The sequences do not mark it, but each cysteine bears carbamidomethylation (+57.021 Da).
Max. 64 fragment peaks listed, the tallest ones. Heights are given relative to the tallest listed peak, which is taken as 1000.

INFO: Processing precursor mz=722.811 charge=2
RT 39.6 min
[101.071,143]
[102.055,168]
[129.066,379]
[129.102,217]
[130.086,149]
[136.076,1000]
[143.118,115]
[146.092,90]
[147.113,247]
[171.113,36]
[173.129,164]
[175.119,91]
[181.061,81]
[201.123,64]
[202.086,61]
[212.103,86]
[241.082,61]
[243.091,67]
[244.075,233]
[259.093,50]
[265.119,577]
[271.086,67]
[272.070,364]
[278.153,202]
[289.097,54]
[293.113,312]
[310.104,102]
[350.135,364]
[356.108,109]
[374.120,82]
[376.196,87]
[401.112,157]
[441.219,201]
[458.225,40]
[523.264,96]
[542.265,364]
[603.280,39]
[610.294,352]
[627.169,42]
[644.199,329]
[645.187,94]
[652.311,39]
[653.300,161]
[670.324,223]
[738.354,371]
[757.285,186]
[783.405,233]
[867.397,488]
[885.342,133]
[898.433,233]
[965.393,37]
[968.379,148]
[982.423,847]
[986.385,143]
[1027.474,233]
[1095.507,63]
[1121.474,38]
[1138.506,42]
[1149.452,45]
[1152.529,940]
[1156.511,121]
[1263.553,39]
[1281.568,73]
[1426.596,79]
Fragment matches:
m/z 147.113: y1 +K
m/z 278.153: y2 +M
m/z 441.219: y3 +Y
m/z 542.265: y4 +T
m/z 670.324: y5 +Q
m/z 783.405: y6 +I
m/z 898.433: y7 +D
m/z 1027.474: y8 +E
m/z 1156.511: y9 +E
m/z 289.097: b2 +QC
m/z 129.102: y1-H2O
m/z 130.086: y1-NH3
m/z 652.311: y5-H2O
m/z 653.300: y5-NH3
m/z 1138.506: y9-H2O
m/z 271.086: b2-H2O
m/z 272.070: b2-NH3
m/z 401.112: b3-NH3
m/z 644.199: b5-H2O
m/z 645.187: b5-NH3
m/z 757.285: b6-H2O
m/z 885.342: b7-H2O
m/z 986.385: b8-H2O
m/z 1149.452: b9-H2O
m/z 101.071: a1
m/z 241.082: internal EE-H2O
m/z 259.093: internal EE
m/z 265.119: internal TY
m/z 356.108: internal EED-H2O
m/z 374.120: internal EED
m/z 458.225: internal DIQT
m/z 102.055: immonium E
m/z 136.076: immonium Y
Sequence: QCEEDIQTYMK - high
Modifications: only the fixed ones | Formula: C59H93N15O23S2 | Calculated mass: 1443.6010 Da | Intensity explained: 52% | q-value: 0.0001 | Source protein: 26S proteasome regulatory subunit 7 (G4V969) | Position in protein: 47-57 | Taxon: Schistosoma mansoni

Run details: Species of origin: Schistosoma mansoni. Sample details: material: esophageal fragment; time: adult, 45 days after mouse infection. The enzyme used for digestion was trypsin.